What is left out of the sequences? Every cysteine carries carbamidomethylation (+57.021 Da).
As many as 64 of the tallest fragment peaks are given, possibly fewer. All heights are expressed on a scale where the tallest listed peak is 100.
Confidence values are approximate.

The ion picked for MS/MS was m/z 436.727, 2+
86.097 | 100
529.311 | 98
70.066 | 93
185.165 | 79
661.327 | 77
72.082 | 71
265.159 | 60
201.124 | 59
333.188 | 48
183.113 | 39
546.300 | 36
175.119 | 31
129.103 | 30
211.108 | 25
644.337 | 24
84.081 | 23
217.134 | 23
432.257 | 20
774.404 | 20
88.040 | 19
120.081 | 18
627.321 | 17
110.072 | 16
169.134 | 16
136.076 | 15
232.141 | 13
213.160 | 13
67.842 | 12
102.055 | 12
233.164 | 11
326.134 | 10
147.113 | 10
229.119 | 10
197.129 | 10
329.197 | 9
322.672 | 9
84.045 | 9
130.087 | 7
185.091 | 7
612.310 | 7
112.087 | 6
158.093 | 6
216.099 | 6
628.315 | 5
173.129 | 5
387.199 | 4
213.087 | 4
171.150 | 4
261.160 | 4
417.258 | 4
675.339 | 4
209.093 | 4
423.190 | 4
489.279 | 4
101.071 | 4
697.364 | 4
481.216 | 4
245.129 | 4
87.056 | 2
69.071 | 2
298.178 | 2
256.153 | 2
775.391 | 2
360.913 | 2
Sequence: EVDPVTGR
How sure: secure
Modifications: none
Elemental formula: C36H61N11O14
Share of listed intensity explained: 51%
Precursor neutral mass: 871.439 Da
Order taken from the database: E1-V2
Assignments: immonium P at 70.066 | immonium V at 72.082 | immonium E-H2O at 84.045 | immonium D at 88.040 | a1 at 102.055 | immonium R-NH3 at 112.087 | y1-NH3 at 158.093 | internal-PV-CO at 169.134 | y1 at 175.119 | internal-DP-CO at 185.091 | internal-PV at 197.129 | a2 at 201.124 | b2-H2O at 211.108 | internal-DP at 213.087 | b2 at 229.119 | y2 at 232.141 | y5-H2O^2+ at 256.153 | y5^2+ at 265.159 | internal-PVT at 298.178 | y6^2+ at 322.672 | b3-H2O at 326.134 | y3 at 333.188 | b4-H2O at 423.190 | y4 at 432.257 | y5 at 529.311 | y6 at 644.337

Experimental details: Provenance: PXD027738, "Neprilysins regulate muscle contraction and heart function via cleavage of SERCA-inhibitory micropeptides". organism=Drosophila melanogaster. Sample details: material: third instar larvae; genotype: mef2-Gal4 > UAS-Nep4A::roGFP (muscle overexpression of GFP-tagged Nep4); treatment: bait: Nep4A::roGFP; extract: anti-GFP pull-down, on-bead tryptic digest. The sample was digested using trypsin. Measured on Q Exactive.